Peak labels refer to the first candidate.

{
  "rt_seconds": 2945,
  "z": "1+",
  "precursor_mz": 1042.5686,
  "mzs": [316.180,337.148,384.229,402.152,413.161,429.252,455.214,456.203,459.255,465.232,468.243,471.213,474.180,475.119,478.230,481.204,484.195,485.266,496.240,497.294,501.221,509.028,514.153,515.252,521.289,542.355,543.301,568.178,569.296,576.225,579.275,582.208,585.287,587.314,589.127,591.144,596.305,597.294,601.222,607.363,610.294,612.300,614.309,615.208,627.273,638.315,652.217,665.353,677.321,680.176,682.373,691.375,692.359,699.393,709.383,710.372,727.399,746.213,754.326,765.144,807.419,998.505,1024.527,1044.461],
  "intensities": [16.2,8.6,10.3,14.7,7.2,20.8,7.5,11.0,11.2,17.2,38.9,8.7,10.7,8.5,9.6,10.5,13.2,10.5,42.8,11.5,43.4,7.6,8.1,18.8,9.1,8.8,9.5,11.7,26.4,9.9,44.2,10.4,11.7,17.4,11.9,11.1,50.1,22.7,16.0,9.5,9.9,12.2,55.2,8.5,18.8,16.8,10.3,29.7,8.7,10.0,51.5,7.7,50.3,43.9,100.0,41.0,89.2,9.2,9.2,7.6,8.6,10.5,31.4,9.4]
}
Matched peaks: 316.180 y3, 429.252 y4, 542.355 y5, 402.152 b4, 501.221 b5, 614.309 b6, 727.399 b7, 484.195 b5-NH3, 596.305 b6-H2O, 597.294 b6-NH3, 709.383 b7-H2O, 710.372 b7-NH3, 807.419 b8-NH3, 699.393 a7, 1024.527 prec-H2O
Putative IDs: {"TENGVLLPSL": "highly likely"}
Monoisotopic mass: 1041.5706 Da
Precursor error: -8.9 ppm
Explained intensity: 43%
Bond coverage: 4 of 9
Protein match: Negative elongation factor B (NELFB, Q8WX92)
Location: 35-44
Residues whose order the peaks leave open: T1-G4, P8-L10

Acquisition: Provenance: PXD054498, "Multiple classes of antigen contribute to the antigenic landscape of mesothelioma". organism=Homo sapiens. Experimental condition: material: pleural effusion cells; clinical group: epithelioid malignant pleural mesothelioma; extract: HLA class I peptides (W6/32 immunoprecipitation). Enzyme: none (no digestion step). Data acquired on Bruker Daltonics timsTOF series.